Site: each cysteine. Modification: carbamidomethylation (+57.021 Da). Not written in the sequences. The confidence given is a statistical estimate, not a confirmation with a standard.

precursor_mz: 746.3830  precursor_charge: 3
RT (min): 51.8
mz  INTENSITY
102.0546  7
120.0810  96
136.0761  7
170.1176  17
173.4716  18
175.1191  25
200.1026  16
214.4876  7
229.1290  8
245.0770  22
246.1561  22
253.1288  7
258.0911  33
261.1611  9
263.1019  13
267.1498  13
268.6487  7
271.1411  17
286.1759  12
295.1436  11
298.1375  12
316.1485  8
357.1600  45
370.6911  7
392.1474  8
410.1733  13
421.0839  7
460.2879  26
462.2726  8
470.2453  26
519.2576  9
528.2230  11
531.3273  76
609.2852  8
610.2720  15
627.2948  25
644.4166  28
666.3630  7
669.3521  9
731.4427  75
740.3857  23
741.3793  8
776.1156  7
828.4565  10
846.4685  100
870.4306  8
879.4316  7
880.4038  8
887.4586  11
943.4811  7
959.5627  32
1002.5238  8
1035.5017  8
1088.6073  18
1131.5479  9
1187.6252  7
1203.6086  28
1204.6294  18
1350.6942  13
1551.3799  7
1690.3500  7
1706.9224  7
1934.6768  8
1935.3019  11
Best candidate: QAAPCVLFFDELDSIAK[+86.0368]AR
P(correct): 90%
Modified residues: hydroxyisobutyrylation on K17; Formula: C100H157N25O31S; Calculated monoisotopic mass: 2236.1198 Da; Error: +3.3 ppm; Explained intensity: 80%; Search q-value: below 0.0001; Source protein: Transitional endoplasmic reticulum ATPase (Vcp, Q01853); Protein positions: 568-586
Assignments: 846.4685 y7, 120.0810 imm F, 531.3273 y4, 731.4427 y6, 357.1600 int(PCV), 258.0911 int(PC), 959.5627 y8, 644.4166 y5, 1203.6086 y10, 470.2453 int(PCVL), 460.2879 y3, 627.2948 b6, 175.1191 y1, 740.3857 b7, 246.1561 y2, 245.0770 int(DE), 1088.6073 y9, 271.1411 b3, 200.1026 b2, 610.2720 b6-NH3, 1350.6942 y11, 410.1733 int(FFD), 263.1019 int(FD), 267.1498 int(FF-CO), 286.1759 int(AK[+86.0368]), 295.1436 int(FF), 528.2230 b5, 887.4586 b8, 828.4565 y7-H2O, 1131.5479 b10-H2O, 261.1611 int(LF), 870.4306 b8-NH3, 609.2852 b6-H2O, 316.1485 int(LDS), 229.1290 y2-NH3, 392.1474 int(FDE), 102.0546 imm E, 253.1288 b3-H2O

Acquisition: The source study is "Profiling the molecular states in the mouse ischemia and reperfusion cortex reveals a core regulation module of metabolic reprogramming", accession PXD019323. The biological source of the sample is Mus musculus. Proteolytic enzyme: trypsin. Fragmentation by HCD; spectra measured on Q Exactive Plus.